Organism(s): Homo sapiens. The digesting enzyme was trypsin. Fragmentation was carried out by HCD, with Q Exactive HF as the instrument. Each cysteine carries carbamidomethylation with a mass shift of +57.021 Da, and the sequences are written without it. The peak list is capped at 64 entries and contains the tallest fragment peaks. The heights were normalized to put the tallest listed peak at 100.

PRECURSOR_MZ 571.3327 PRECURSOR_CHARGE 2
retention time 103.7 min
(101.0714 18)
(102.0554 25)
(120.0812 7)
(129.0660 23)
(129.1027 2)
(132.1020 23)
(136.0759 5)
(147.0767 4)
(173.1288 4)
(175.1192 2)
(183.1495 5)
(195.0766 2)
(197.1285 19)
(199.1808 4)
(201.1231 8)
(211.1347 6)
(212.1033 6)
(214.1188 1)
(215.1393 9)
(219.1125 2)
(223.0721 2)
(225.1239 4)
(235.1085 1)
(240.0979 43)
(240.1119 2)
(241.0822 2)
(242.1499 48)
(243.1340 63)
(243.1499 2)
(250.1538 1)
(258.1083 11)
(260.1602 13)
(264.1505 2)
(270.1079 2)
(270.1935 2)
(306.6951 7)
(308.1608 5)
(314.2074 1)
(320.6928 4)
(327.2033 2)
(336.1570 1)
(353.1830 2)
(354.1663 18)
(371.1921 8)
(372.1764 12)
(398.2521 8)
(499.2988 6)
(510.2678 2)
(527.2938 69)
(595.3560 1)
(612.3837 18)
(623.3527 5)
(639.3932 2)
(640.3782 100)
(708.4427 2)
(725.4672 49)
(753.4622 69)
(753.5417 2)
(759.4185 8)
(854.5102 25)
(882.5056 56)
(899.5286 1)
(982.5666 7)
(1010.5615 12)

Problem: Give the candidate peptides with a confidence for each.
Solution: RIQEIIEQL
Reliability: 99%

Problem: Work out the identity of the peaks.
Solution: y1 = 132.1020, y2 = 260.1602, b2 = 270.1935, b3 = 398.2521, b4 = 527.2938, b4++ = 264.1505, b5 = 640.3782, b5++ = 320.6928, b6 = 753.4622, b7 = 882.5056, b8 = 1010.5615, y2-H2O = 242.1499, y2-NH3 = 243.1340, y3-H2O = 371.1921, y3-NH3 = 372.1764, b4-NH3 = 510.2678, b5-NH3 = 623.3527, a4 = 499.2988, a5 = 612.3837, a6 = 725.4672, a7 = 854.5102, a8 = 982.5666, internal QE-H2O = 240.0979, internal QE = 258.1083, imm Q = 101.0714, imm E = 102.0554

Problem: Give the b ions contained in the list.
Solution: b2, b3, b4, b5, b6, b7 and b8.

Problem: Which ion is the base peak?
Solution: The peak at m/z 640.3782 is the ion b5, which here means the first 5 residues (RIQEI), charge 1+.